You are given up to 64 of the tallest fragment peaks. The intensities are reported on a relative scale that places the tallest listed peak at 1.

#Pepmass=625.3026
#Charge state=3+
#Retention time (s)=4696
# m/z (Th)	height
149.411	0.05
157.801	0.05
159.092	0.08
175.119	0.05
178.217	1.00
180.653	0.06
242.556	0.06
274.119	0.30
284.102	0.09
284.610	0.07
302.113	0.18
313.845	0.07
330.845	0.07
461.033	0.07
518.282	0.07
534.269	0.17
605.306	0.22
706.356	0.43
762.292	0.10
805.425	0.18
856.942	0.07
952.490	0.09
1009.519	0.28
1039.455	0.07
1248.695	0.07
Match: DWAYSK[+114.0429]GFVTADMIR
Confidence in the match: confident
Also possible: none
Mods: a diglycine remnant of ubiquitin on K6
Error: +1.7 ppm
Intensity explained: 53%
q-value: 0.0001
Source protein: NADH-cytochrome b5 reductase 1 (CYB5R1, Q9UHQ9)
Precursor neutral mass: 1872.886 Da
Residues the ladder does not order: D1-W2, A3-K6, D12-I14
What each peak is: 159.092 -> immonium W | 175.119 -> y1 | 274.119 -> a2 | 284.102 -> b2-H2O | 302.113 -> b2 | 534.269 -> y4 | 605.306 -> y5 | 706.356 -> y6 | 805.425 -> y7 | 952.490 -> y8 | 1009.519 -> y9

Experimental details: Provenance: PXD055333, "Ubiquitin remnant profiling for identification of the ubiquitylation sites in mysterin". The sample is from Homo sapiens. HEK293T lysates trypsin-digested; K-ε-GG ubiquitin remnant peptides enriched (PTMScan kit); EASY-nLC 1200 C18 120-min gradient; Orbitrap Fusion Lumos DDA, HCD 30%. The sample: strain: HEK293T; material: cells; genotype: mysterin RING finger mutant (H4014N) overexpression; extract: K-ε-GG ubiquitin remnant peptide enrichment. enzyme=trypsin. Instrument: Orbitrap Fusion Lumos, HCD.